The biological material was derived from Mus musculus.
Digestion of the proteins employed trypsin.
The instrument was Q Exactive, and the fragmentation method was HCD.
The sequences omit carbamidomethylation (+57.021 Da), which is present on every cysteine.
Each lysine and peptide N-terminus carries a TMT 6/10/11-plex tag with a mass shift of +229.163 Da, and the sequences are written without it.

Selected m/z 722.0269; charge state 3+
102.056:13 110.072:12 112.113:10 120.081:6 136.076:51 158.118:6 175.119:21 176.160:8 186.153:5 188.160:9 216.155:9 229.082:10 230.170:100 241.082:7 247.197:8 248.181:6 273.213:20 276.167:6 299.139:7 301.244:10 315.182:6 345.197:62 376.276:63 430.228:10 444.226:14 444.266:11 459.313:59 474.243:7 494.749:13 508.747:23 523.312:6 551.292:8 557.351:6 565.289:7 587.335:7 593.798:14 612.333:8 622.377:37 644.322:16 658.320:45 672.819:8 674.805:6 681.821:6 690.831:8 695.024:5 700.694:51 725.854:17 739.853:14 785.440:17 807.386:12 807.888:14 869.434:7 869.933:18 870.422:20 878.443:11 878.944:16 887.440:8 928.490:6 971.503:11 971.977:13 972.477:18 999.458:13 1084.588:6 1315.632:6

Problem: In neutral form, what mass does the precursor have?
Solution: Mass (neutral) 2163.059 Da, computed as (m/z − 1.00728) × 3.

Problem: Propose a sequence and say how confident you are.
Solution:
1) DQREEELGEYYM(ox)K [secure, 99%]

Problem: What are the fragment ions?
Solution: 102.056 is Imm-E, 136.076 is Imm-Y, 230.170 is intact tag, 315.182 is b3++, 345.197 is b1+, 376.276 is y1+, 444.226 is b5++, 459.313 is y2-CH4SO+, 508.747 is b6++, 523.312 is y2+, 565.289 is b7++, 593.798 is b8++, 612.333 is b3-NH3+, 622.377 is y3-CH4SO+, 658.320 is b9++, 700.694 is p-CH4SO+++, 739.853 is b10++, 785.440 is y4-CH4SO+, 869.434 is b5-H2O+, 870.422 is b5-NH3+, 887.440 is b5+, 971.503 is y6-CH4SO+, 999.458 is b6-NH3+, 1084.588 is y7-CH4SO+, 1315.632 is b9+

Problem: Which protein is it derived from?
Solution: Transcription elongation factor SPT5 (Supt5h, O55201), residues 129 to 141.

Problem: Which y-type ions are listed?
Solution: y1 and y2.